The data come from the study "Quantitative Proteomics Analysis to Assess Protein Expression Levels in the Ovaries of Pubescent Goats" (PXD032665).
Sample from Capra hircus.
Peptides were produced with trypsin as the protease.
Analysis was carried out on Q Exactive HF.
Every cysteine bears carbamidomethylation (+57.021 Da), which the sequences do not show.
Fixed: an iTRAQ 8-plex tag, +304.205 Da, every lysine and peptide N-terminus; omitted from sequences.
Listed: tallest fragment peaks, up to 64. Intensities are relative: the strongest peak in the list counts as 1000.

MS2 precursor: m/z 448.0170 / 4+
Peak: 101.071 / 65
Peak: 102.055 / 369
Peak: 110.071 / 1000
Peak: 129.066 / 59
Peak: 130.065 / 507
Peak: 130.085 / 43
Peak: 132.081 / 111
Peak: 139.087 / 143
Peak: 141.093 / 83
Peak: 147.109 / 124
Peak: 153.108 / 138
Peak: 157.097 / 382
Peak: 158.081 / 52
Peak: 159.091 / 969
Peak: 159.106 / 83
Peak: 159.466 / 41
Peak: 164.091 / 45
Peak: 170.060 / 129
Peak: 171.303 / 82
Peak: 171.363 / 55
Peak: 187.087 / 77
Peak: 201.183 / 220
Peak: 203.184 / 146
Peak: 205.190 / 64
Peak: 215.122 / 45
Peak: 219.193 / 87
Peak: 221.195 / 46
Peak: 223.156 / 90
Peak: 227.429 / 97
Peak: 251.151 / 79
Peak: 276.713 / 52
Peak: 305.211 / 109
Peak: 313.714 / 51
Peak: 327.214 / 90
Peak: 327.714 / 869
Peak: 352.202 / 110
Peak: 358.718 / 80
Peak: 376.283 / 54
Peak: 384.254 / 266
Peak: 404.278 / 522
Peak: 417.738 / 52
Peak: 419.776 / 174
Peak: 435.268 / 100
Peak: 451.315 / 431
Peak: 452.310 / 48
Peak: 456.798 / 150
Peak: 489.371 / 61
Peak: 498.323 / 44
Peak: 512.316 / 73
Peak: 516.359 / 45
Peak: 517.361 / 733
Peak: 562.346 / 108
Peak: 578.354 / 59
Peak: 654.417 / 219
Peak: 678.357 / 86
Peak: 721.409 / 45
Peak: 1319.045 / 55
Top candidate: VIHLAGQWEK 99%
Elemental formula: C69[13C]14H133N21[15N]2O20
Calculated mass: 1788.0508 Da
Precursor error: -6.6 ppm
From protein: Coiled-coil domain-containing protein 22 (CCDC22, A0A452DRZ6)
Measured neutral mass: 1788.039 Da
Stretches of unproven order: G6-Q7, W8-E9
Identified fragments:
Imm-H 110.071
Imm-W 159.091
b3++ 327.714
b2 517.361
b1 404.278
y1 451.315
Imm-E 102.055
b4++ 384.254
b3 654.417
b5++ 419.776
intact tag 305.211
y2-H2O 562.346
int IHLA 435.268
b7++ 512.316
Imm-Q 101.071
a2 489.371
int AG 129.066
a1 376.283